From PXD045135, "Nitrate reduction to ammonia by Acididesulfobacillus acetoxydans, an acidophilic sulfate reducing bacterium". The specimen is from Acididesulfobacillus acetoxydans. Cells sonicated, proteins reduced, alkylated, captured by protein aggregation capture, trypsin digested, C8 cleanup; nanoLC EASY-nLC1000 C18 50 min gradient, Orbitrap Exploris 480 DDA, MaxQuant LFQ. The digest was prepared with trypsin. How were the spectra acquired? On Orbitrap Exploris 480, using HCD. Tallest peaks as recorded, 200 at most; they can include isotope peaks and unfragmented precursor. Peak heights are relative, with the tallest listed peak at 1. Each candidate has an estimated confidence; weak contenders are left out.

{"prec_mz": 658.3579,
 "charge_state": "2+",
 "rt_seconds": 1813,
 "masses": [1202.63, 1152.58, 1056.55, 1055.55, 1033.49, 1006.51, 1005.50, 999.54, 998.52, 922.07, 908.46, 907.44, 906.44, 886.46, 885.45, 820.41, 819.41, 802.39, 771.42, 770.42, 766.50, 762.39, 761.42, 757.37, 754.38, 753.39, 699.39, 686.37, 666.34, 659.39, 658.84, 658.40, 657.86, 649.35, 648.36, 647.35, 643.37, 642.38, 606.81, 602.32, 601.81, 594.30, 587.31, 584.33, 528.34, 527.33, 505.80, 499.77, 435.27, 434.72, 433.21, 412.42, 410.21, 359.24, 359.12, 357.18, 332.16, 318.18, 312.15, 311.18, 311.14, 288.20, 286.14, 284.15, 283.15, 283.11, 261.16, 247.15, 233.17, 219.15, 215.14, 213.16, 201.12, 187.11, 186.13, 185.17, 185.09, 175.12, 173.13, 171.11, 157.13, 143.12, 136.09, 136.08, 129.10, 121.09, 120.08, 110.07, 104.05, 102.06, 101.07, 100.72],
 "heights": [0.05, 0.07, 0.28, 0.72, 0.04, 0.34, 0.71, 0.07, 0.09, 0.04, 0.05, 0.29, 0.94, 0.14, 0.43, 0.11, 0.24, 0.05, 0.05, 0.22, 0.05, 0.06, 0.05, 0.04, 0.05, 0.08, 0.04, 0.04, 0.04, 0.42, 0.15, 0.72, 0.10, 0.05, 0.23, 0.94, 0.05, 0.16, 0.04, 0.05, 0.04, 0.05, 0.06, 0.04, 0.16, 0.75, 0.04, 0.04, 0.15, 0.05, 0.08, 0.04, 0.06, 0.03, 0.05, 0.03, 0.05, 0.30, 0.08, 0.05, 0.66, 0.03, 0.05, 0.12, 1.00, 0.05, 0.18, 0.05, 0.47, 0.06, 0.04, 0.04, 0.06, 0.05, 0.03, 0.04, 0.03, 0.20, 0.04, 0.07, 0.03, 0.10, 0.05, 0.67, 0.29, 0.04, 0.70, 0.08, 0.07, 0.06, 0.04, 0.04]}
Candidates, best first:
* LFGLDQDPAAIR [0.99]
Modified residues: none
Precursor mass error: +6.1 ppm
Explained intensity: 33%
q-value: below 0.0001
Protein: Ribosomal RNA small subunit methyltransferase H (rsmH, A0A8S0XCW9)
Location: 114-125
Measured neutral mass: 1314.701 Da
Annotation: 175.12 y1, 288.20 y2, 359.24 y3, 527.33 y5, 770.42 y7, 885.45 y8, 998.52 y9, 499.77 y9^2, 1055.55 y10, 1202.63 y11, 601.81 y11^2, 261.16 b2, 318.18 b3, 753.39 y7-NH3, 434.72 y8-NH3^2, 233.17 a2, 649.35 precursor-H2O^2, 357.18 int. LDQ, 359.12 int. DQD, 101.07 Imm-Q, 120.08 Imm-F, 121.09 Imm-F 13C, 528.34 y5 13C, 886.46 y8 13C, 1056.55 y10 13C
Further peaks fit a co-eluting peptide: YFVSGDPDLFR, charge 2, m/z 658.32; its peaks: 311.14 b2, 410.21 b3, 435.27 y3, 647.35 y5, 819.41 y7, 906.44 y8, 1005.50 y9